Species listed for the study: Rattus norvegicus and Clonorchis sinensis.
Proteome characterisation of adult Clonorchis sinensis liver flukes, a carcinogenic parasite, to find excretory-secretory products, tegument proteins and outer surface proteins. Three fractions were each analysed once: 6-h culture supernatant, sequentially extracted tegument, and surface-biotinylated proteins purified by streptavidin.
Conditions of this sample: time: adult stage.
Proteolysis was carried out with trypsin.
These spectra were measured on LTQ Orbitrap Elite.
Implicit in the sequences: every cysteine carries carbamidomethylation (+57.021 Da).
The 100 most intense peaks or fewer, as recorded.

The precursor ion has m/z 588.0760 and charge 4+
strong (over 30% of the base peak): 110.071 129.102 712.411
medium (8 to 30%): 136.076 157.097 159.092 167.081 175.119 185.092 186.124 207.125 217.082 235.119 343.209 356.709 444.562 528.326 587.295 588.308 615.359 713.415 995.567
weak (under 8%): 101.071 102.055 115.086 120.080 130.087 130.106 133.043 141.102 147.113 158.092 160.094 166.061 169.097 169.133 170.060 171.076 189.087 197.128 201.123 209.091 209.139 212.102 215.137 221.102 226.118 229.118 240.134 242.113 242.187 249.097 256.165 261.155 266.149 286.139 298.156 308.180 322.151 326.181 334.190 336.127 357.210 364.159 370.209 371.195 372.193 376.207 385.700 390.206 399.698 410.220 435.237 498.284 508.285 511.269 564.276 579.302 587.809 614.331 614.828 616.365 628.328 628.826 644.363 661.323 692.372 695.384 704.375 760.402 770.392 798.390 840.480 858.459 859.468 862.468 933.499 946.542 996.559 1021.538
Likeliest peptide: TDLKPSHIEPHVPSVPSGKPAR, very strong, 99%
Mods: none | Molecular formula: C104H169N31O31 | Theoretical neutral mass: 2348.2601 Da | Error: +6.3 ppm | Intensity explained: 36% | Bond coverage: 10 of 21 | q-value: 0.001 | Source protein: Pyruvate carboxylase (CSKR_100146, A0A8T1LZE6) | Location: 525-546 | Observed mass: 2348.275 Da
Labelled peaks:
ion	m/z
Imm-E	102.055
Imm-H	110.071
y1-NH3	158.092
y1	175.119
a2	189.087
b2	217.082
int(PSG)	242.113
y6 2+	308.180
int(PSH)	322.151
y3-NH3	326.181
int(PHV)	334.190
y3	343.209
y7 2+	356.709
y7 2+ 13C	357.210
int(EPH)	364.159
int(PSGK)	370.209
int(SVPS)	371.195
b7 2+	390.206
int(PSHI)	435.237
y10 2+	498.284
b9 2+	511.269
y5	528.326
int(PSHIE)	564.276
y6	615.359
y6 13C	616.365
b11 2+	628.328
b11 2+ 13C	628.826
y7-NH3	695.384
y7	712.411
y7 13C	713.415
y10	995.567
b9	1021.538